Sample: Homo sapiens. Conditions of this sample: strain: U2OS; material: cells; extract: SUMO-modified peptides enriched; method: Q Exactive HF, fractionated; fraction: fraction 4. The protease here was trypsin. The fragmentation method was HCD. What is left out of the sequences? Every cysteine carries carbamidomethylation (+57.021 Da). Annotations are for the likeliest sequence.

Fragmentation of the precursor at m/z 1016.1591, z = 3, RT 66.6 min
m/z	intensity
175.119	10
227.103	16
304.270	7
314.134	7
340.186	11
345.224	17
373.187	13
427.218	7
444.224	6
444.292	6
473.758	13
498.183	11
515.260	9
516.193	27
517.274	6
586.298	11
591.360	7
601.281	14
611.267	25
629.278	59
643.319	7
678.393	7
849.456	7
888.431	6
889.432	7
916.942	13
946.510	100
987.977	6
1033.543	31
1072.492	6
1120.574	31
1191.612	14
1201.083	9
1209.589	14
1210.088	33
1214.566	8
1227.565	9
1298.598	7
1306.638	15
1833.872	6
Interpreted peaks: 175.12 y1+ | 227.10 internal PE | 314.13 internal SPE | 340.19 internal PEI | 345.22 y3+ | 373.19 internal PFQ | 427.22 internal SPEI | 444.22 internal PFQA | 444.29 y4+ | 473.76 y9++ | 498.18 b5-H2O+ | 515.26 internal PFQAA | 516.19 b5+ | 517.27 y10++ | 586.30 internal PFQAAA | 591.36 y5+ | 601.28 a6+ | 611.27 b6-H2O+ | 629.28 b6+ | 678.39 y6+ | 849.46 y8+ | 888.43 y18++ | 916.94 y19++ | 946.51 y9+ | 987.98 y21++ | 1033.54 y10+ | 1072.49 b10+ | 1120.57 y11+ | 1191.61 y12+ | 1201.08 y25-NH3++ | 1209.59 y25++ | 1210.09 y25++ isotope | 1214.57 b12+ | 1306.64 y13+
Interpretation: SDSPEIPFQAAAGPSDGLDASSPGNSFVGLR, probability 0.99
PTMs: none
Molecular formula: C131H200N36O48
Theoretical neutral mass: 3045.4316 Da
Mass error: +7.8 ppm
Share of listed intensity explained: 93%
Bonds covered: 16 of 30
From protein: TP53-binding protein 1 (TP53BP1, Q12888)
Taxon: Homo sapiens
Observed mass: 3045.455 Da